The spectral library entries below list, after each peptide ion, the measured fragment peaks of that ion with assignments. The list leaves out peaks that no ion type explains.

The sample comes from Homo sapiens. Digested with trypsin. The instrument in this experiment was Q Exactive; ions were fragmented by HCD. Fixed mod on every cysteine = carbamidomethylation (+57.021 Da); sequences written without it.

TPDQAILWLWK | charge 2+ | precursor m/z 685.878
101.071 17 Imm-Q
129.102 72 y1-H2O
130.086 37 y1-NH3
147.113 63 y1
159.092 100 Imm-W
171.113 55 a2
199.108 29 b2
296.124 11 b3-H2O
298.211 9 int(AIL)
313.188 6 int(QAI)
314.134 19 b3
315.132 16 int(DQA)
316.164 13 y2-NH3
333.192 85 y2
341.145 34 int(PDQ)
412.182 24 int(PDQA)
413.253 21 int(ILW)
428.211 8 int(DQAI)
442.195 7 b4
446.276 30 y3
484.290 14 int(AILW)
495.220 9 b5-H2O
513.231 15 b5
525.267 18 int(PDQAI)
608.300 8 b6-H2O
626.315 8 b6
632.355 27 y4
638.350 8 int(PDQAIL)
721.383 6 b7-H2O
739.402 8 b7
745.439 29 y5
858.525 19 y6
929.564 17 y7
1040.596 7 y8-NH3
1057.613 7 y8
1172.641 19 y9
Posterior probability: 0.99

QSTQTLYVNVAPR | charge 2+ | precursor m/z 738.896
112.087 5 Imm-R-NH3
136.076 22 Imm-Y
141.102 5 int(AP-CO)
169.097 6 int(AP)
175.119 32 y1
187.143 8 int(TL-CO)
188.102 15 a2
197.128 7 int(TL-H2O)
198.087 30 b2-H2O
199.072 8 b2-NH3
212.103 21 int(TQ-H2O)
214.119 19 int(VN)
215.139 10 int(TL)
216.098 25 b2
230.114 22 int(TQ)
255.145 20 y2-NH3
272.171 41 y2
299.135 24 b3-H2O
317.146 13 b3
326.182 7 y3-NH3
343.208 34 y3
377.184 5 int(YVN)
427.190 11 b4-H2O
428.175 7 b4-NH3
442.276 9 y4
528.237 5 b5-H2O
529.223 16 b5-NH3
539.292 5 y5-NH3
556.320 45 y5
655.387 48 y6
729.889 24 p-H2O 2+
818.450 100 y7
931.535 64 y8
1032.583 67 y9
1116.562 7 b10-H2O
1160.642 22 y10
1261.685 33 y11
1348.714 10 y12
Posterior probability: 0.99

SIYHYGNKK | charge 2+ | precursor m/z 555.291
84.081 63 Imm-K-NH3
86.097 38 Imm-L/I
87.056 4 Imm-N
101.108 5 Imm-K
110.071 51 Imm-H
129.102 100 y1-H2O
130.086 19 y1-NH3
136.075 24 Imm-Y
147.113 26 y1
173.128 33 a2
201.123 8 b2
275.207 6 y2
373.700 5 y6 2+
446.272 2 y4
455.235 2 y7 2+
463.227 2 int(YGNK)
501.243 3 b4
609.335 7 y5
909.458 3 y7
Posterior probability: 0.99